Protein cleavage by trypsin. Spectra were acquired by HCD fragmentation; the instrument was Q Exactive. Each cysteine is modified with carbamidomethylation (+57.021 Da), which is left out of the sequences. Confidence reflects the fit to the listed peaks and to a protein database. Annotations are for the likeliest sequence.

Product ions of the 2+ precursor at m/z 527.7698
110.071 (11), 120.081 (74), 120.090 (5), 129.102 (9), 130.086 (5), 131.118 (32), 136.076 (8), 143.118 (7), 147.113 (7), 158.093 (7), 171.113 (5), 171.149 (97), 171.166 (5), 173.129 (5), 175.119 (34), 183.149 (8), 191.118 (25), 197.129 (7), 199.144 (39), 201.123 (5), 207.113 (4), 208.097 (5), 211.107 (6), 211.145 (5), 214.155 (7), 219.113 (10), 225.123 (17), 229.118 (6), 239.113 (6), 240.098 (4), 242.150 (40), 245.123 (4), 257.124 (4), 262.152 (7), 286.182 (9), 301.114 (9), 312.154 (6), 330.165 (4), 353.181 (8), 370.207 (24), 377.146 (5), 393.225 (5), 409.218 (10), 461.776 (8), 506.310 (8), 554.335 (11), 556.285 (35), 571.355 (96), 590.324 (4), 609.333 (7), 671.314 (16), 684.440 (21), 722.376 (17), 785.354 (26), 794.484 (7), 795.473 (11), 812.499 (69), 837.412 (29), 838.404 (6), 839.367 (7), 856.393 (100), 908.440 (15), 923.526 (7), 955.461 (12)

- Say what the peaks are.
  {"y1 +R": 175.119, "y2 +S": 262.152, "y3 +F": 409.218, "y4 +F": 556.285, "y5 +D": 671.314, "y6 +N": 785.354, "y7 +A": 856.393, "y8 +V": 955.461, "b2 +VV": 199.144, "y1-NH3": 158.093, "y2-NH3": 245.123, "y7-NH3": 839.367, "a2": 171.149, "VA-CO internal": 143.118, "VA internal": 171.113, "AND internal": 301.114, "NDF internal": 377.146, "imm F": 120.081}

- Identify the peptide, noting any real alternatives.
  VVANDFFSR (0.99)

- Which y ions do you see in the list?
  y1, y2, y3, y4, y5, y6, y7 and y8.

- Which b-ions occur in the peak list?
  b2.